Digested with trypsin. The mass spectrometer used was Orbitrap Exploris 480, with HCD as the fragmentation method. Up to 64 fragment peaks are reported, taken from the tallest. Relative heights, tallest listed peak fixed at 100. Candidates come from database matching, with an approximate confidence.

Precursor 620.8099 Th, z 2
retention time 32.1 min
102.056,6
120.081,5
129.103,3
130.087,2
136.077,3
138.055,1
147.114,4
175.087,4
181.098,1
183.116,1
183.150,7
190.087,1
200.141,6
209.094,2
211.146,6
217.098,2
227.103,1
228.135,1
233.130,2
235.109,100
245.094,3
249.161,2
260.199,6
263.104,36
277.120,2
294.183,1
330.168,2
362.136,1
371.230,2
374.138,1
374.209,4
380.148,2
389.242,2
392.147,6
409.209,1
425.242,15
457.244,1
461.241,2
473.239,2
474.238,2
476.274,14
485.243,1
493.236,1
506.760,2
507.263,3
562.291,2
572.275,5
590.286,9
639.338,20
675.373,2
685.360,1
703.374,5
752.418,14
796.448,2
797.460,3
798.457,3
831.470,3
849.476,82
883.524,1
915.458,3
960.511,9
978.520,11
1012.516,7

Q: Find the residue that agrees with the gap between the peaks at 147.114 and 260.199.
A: Subtraction gives 113.085, which matches the residue mass of leucine or isoleucine (L/I) (113.084).

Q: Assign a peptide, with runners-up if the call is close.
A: DFEPLYSELK (0.99)

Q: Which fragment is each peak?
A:
- 147.114: y1
- 260.199: y2
- 389.242: y3
- 476.274: y4
- 639.338: y5
- 752.418: y6
- 849.476: y7
- 425.242: y7^2+
- 978.520: y8
- 263.104: b2
- 392.147: b3
- 129.103: y1-18
- 130.087: y1-17
- 371.230: y3-18
- 831.470: y7-18
- 960.511: y8-18
- 245.094: b2-18
- 374.138: b3-18
- 235.109: a2
- 183.150: internal PL-28
- 209.094: internal EP-18
- 211.146: internal PL
- 227.103: internal EP
- 277.120: internal FE
- 330.168: internal SEL
- 362.136: internal YSE-18
- 374.209: internal PLY
- 380.148: internal YSE
- 461.241: internal PLYS
- 493.236: internal LYSE
- 590.286: internal PLYSE
- 703.374: internal PLYSEL
- 102.056: imm. E
- 120.081: imm. F
- 136.077: imm. Y

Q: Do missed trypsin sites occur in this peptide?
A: The peptide contains none.

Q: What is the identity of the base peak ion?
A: Ion: a2. m/z: 235.109. Corresponds to the first 2 residues (DF), charge 1+, minus CO.

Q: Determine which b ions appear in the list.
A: b2 and b3.